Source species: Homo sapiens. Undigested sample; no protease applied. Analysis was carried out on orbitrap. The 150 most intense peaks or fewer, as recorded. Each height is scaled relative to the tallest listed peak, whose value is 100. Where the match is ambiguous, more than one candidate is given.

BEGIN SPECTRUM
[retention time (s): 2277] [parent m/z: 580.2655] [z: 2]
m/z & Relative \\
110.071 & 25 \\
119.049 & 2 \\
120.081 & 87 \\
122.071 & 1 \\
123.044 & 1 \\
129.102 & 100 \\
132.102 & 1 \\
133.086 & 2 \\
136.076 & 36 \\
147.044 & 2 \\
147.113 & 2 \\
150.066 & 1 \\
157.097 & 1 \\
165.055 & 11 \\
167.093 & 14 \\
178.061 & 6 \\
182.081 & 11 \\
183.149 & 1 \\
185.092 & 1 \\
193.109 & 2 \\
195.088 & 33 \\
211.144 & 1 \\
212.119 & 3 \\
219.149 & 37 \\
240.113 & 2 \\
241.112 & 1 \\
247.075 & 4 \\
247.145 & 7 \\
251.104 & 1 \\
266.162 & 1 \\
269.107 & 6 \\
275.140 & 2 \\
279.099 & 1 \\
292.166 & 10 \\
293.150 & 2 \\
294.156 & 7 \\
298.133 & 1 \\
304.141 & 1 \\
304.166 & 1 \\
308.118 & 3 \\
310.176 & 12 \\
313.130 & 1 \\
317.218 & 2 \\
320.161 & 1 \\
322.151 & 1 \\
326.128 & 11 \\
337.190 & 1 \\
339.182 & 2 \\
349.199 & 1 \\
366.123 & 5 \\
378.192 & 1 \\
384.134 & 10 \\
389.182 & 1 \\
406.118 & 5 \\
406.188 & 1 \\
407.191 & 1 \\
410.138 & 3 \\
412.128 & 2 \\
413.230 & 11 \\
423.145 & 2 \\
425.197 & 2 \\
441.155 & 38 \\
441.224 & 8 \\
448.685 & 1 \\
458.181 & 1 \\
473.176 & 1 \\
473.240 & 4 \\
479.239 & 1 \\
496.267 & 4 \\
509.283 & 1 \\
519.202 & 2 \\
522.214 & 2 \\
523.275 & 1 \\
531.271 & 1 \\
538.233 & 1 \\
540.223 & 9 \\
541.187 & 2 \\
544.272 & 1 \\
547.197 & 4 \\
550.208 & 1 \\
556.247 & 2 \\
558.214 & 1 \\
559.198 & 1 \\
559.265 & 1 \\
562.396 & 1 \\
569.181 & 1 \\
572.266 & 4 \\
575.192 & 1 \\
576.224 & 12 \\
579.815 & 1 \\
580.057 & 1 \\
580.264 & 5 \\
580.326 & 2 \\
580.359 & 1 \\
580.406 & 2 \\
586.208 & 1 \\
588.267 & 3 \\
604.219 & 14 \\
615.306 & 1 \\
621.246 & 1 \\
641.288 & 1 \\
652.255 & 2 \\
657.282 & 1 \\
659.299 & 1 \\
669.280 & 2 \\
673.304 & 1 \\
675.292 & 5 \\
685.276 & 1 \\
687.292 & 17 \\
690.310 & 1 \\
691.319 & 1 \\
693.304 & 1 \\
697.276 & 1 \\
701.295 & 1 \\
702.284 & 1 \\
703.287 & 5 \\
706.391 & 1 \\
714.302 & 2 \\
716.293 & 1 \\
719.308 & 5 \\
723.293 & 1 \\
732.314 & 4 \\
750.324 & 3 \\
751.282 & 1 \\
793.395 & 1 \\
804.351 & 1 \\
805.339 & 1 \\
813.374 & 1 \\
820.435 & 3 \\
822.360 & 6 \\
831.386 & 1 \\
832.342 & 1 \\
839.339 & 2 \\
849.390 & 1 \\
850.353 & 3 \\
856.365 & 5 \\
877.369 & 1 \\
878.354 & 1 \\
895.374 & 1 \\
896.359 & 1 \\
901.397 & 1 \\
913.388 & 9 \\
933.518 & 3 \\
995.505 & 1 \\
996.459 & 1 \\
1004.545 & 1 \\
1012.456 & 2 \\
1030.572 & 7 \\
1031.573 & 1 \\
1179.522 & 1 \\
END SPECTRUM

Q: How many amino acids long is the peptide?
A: 9 residues long.

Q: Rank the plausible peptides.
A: FVGHMDYKY, 99%

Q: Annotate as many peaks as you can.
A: 110.07 -> immonium H, 120.08 -> immonium F, 129.10 -> VG-CO internal, 136.08 -> immonium Y, 157.10 -> VG internal, 167.09 -> GH-CO internal, 182.08 -> y1, 195.09 -> GH internal, 219.15 -> a2, 241.11 -> HM-CO internal, 247.08 -> MD internal, 247.15 -> b2, 251.10 -> DY-CO internal, 269.11 -> HM internal, 279.10 -> DY internal, 292.17 -> y2-H2O, 293.15 -> y2-NH3, 294.16 -> VGH internal, 304.17 -> b3, 310.18 -> y2, 326.13 -> GHM internal, 384.13 -> HMD internal, 407.19 -> DYK internal, 410.14 -> MDY internal, 413.23 -> a4, 425.20 -> VGHM internal, 441.16 -> GHMD internal, 441.22 -> b4, 448.69 -> y7-NH3^2, 473.24 -> y3, 538.23 -> MDYK internal, 544.27 -> a5, 547.20 -> HMDY internal, 572.27 -> b5, 580.26 -> precursor^2, 588.27 -> y4, 659.30 -> a6, 669.28 -> b6-H2O, 687.29 -> b6, 701.30 -> y5-H2O, 702.28 -> y5-NH3, 719.31 -> y5, 822.36 -> a7, 832.34 -> b7-H2O, 839.34 -> y6-NH3, 850.35 -> b7, 856.37 -> y6, 895.37 -> y7-H2O, 896.36 -> y7-NH3, 913.39 -> y7, 1012.46 -> y8